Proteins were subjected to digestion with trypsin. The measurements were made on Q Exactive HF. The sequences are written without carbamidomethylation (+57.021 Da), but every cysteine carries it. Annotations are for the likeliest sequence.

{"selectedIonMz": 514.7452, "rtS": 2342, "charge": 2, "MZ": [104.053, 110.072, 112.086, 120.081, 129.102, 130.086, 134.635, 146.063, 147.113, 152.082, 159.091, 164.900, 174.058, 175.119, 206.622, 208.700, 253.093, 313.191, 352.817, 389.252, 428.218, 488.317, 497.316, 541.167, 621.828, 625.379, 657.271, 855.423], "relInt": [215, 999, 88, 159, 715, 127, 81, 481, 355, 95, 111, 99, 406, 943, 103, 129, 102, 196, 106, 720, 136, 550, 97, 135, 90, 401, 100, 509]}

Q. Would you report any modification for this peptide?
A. Yes. Mods: acetylation on the N-terminus.

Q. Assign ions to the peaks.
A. 110.072 is imm. H; 175.119 is y1; 389.252 is y3; 488.317 is y4; 855.423 is y7; 146.063 is a1; 174.058 is b1; 625.379 is y5; 104.053 is imm. M; 313.191 is y5^2; 428.218 is y7^2; 541.167 is b4; 253.093 is int DH; 112.086 is imm. R-17

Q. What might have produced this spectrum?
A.
#1 [Acetyl]-MDDHVTIR | confident

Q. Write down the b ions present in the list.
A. b1 and b4.

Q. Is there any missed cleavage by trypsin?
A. No missed cleavages.

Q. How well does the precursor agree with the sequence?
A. Computed m/z 514.7451, giving +0.2 ppm error.